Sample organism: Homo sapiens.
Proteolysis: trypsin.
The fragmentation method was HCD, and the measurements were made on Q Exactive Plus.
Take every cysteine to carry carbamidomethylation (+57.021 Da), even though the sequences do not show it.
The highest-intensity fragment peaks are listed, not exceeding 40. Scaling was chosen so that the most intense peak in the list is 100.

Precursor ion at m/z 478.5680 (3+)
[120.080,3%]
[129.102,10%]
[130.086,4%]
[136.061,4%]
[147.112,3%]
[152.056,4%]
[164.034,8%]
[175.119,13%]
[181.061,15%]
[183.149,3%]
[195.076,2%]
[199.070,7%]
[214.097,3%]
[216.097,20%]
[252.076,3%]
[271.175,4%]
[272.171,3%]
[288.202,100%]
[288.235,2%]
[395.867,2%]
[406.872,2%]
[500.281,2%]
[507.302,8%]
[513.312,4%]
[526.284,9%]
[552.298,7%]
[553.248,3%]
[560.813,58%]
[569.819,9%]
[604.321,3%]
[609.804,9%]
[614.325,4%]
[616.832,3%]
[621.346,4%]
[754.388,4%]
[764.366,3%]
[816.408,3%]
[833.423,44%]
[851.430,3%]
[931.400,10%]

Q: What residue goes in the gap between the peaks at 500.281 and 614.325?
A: Gap of 114.044 observed, consistent with residue mass 114.043 for asparagine (N).

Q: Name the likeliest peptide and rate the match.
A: SQPIRAS(ph)NPDLR (prob. 99%)

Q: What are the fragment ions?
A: 175.119 is y(1)+ | 288.202 is y(2)+ | 500.281 is y(4)+ | 614.325 is y(5)+ | 609.804 is y(10)++ | 406.872 is y(10)+++ | 216.097 is b(2)+ | 271.175 is y(2)-NH3+ | 754.388 is y(7)-H3PO4+ | 560.813 is y(10)-H3PO4++ | 199.070 is b(2)-NH3+